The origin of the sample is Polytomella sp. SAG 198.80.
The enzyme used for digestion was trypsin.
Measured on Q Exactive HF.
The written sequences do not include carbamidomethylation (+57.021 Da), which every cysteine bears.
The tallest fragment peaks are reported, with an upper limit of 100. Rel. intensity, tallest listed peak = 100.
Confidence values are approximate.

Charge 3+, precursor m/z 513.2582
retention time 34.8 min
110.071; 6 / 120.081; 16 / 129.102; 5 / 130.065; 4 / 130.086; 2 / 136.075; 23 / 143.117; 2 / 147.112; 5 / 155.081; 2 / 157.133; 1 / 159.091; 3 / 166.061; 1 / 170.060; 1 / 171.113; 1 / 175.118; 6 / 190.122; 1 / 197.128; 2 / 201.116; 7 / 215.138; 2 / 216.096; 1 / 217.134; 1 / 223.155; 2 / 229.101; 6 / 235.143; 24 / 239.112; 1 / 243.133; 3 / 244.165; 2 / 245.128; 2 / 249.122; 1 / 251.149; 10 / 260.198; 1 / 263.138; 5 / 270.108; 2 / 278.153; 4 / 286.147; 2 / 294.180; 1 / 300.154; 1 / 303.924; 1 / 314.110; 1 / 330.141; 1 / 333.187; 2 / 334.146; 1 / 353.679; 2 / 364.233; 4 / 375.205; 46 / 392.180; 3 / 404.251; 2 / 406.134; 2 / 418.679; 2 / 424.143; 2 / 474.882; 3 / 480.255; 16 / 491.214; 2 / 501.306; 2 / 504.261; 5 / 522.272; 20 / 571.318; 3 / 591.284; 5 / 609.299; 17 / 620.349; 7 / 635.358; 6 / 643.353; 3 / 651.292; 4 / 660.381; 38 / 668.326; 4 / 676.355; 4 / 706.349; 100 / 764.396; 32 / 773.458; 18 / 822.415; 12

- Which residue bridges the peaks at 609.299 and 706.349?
  The match is proline (P): gap 97.050, residue mass 97.053.

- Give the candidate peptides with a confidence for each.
  LLETNNFPEFTGR
Confidence: 99%
Other contenders: none in contention

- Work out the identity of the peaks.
  immonium F at 120.081; y1+ at 175.118; int TNN at 330.141; y3+ at 333.187; y6++ at 353.679; y4+ at 480.255; y5-H2O+ at 591.284; y5+ at 609.299; b6-NH3+ at 668.326; y6+ at 706.349